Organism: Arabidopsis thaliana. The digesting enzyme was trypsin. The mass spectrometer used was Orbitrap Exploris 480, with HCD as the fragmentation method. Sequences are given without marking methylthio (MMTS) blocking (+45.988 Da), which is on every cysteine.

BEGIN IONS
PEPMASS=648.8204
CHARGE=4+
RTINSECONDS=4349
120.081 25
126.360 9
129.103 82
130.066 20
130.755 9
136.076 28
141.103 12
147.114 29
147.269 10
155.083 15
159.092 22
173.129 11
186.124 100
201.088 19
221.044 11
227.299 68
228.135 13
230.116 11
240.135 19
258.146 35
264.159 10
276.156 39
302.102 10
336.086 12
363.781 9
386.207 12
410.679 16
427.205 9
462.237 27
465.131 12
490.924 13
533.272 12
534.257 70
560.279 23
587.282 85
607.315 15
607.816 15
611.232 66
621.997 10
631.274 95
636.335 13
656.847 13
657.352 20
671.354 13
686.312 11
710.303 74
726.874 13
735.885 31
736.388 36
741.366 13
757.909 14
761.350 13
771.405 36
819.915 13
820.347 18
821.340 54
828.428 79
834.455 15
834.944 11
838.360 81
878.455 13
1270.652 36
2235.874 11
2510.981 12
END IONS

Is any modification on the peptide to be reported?
No modifications to list.

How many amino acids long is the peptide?
Peptide length = 23 residues.

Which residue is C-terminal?
K, lysine.

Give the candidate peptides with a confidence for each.
AEGKPYDKPNIVTGANVQVCWEK
Match probability: 0.99

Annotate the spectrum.
- 147.11: y(1)
- 276.16: y(2)
- 462.24: y(3)
- 611.23: y(4)
- 710.30: y(5)
- 838.36: y(6)
- 201.09: b(2)
- 386.21: b(4)
- 761.35: b(7)
- 607.32: b(11)²⁺
- 656.85: b(12)²⁺
- 735.89: b(14)²⁺
- 490.92: b(14)³⁺
- 771.41: b(15)²⁺
- 828.43: b(16)²⁺
- 129.10: y(1)-H2O
- 258.15: y(2)-H2O
- 820.35: y(6)-H2O
- 821.34: y(6)-NH3
- 410.68: y(6)-H2O²⁺
- 726.87: b(14)-H2O²⁺
- 819.92: b(16)-NH3²⁺
- 230.12: a(3)
- 186.12: internal GK
- 228.14: internal NI
- 336.09: internal CW
- 465.13: internal CWE
- 136.08: imm. Y
- 159.09: imm. W
- 607.82: b(11)²⁺ M+1
- 657.35: b(12)²⁺ M+1
- 736.39: b(14)²⁺ M+1

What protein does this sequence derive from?
Glutamate decarboxylase 2 (GAD2, Q42472), residues 146 to 168.

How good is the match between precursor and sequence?
m/z calculated: 648.8201. Resulting error: +0.5 ppm.